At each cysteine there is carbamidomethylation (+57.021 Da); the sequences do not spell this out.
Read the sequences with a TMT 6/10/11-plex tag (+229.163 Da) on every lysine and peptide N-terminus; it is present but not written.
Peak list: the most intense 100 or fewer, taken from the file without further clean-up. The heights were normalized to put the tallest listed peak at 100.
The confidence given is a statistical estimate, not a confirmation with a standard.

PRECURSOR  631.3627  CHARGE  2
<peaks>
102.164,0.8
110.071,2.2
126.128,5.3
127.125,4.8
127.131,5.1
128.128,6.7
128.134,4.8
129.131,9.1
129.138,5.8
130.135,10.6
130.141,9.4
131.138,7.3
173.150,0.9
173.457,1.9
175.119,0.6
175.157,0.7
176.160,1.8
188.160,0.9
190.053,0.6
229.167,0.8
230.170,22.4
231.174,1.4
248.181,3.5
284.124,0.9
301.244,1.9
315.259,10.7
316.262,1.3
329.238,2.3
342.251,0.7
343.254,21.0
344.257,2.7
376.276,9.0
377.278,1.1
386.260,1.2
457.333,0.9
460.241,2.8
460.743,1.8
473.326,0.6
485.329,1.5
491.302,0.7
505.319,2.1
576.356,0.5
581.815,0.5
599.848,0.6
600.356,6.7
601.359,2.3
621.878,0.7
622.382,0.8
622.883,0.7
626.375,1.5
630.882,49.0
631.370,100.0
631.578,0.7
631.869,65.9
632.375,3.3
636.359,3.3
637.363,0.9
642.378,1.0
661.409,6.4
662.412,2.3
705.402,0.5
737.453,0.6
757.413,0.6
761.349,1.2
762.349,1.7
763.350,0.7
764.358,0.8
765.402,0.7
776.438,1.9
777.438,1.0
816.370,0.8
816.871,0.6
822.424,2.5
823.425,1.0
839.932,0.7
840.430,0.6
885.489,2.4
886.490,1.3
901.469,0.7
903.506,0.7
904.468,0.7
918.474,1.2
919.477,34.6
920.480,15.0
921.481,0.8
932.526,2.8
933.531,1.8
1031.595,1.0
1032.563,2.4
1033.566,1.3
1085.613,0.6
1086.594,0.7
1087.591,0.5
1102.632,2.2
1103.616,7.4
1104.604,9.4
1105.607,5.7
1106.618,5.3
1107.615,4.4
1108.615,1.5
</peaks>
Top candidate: LPGEMEK
Confidence: confident, 99%
PTMs: only the fixed ones | Elemental formula: C50[13C]8H98N10[15N]2O16S | Calculated monoisotopic mass: 1260.7154 Da | Mass error: -3.6 ppm | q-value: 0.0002 | Protein match: Lysophospholipase-like protein 1 (LYPLAL1, Q5VWZ2) | Position in protein: 229-235 | Order not fixed by the main ion series: none
Fragment assignments:
  376.276 y1
  505.319 y2
  636.359 y3
  765.402 y4
  822.424 y5
  919.477 y6
  460.241 y6^2
  343.254 b1
  626.375 b4
  757.413 b5
  901.469 y6-18
  315.259 a1
  284.124 internal PGE
  230.170 tag ion
  126.128 reporter
  127.125 reporter
  127.131 reporter
  128.128 reporter
  128.134 reporter
  129.131 reporter
  129.138 reporter
  130.135 reporter
  130.141 reporter
  131.138 reporter
  231.174 tag ion+i
  316.262 a1+i
  344.257 b1+i
  377.278 y1+i
  460.743 y6^2+i
  637.363 y3+i
  823.425 y5+i
  920.480 y6+i
  921.481 y6+2i

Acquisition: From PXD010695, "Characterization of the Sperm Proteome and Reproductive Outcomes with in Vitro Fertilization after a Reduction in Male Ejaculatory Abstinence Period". The origin of the sample is Homo sapiens. The proteins underwent trypsin digestion. Acquisition details: instrument Orbitrap Fusion, fragmentation HCD.